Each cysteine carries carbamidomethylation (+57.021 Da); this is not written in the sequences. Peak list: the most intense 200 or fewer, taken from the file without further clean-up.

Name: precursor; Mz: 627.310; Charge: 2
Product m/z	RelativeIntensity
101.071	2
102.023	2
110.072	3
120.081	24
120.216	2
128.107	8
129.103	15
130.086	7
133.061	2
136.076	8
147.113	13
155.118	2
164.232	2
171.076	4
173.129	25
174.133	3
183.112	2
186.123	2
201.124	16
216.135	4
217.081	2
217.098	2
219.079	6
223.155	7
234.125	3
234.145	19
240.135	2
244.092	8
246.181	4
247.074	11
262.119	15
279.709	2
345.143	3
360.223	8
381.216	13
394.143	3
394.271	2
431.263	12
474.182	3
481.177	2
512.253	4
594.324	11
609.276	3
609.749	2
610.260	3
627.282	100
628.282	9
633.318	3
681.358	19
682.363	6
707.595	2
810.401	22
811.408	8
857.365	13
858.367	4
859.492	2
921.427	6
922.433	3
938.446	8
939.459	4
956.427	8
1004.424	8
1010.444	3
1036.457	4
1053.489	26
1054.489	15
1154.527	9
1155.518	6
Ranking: {"VTDQESYANVK": "90%"}
Molecular formula: C53H84N14O21 | Intensity explained: 46% | Bonds covered: 10 of 10
Fragment annotation:
ion	m/z
Imm-Q	101.071
y1-H2O	129.103
y1-NH3	130.086
Imm-Y	136.076
y1	147.113
a2	173.129
a2 M+1	174.133
b2-H2O	183.112
b2	201.124
int(TD)	217.081
int(DQ)	244.092
y2	246.181
int(TDQ)	345.143
y3	360.223
y4	431.263
int(TDQE)	474.182
y5	594.324
y6	681.358
y6 M+1	682.363
y7	810.401
y7 M+1	811.408
y8-NH3	921.427
y8-NH3 M+1	922.433
y8	938.446
y9-NH3	1036.457
y9	1053.489
y9 M+1	1054.489
y10	1154.527

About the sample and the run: The sample was sourced from Homo sapiens. Conditions of this sample: strain: MCF7; material: cell line. Peptide fragmentation: HCD.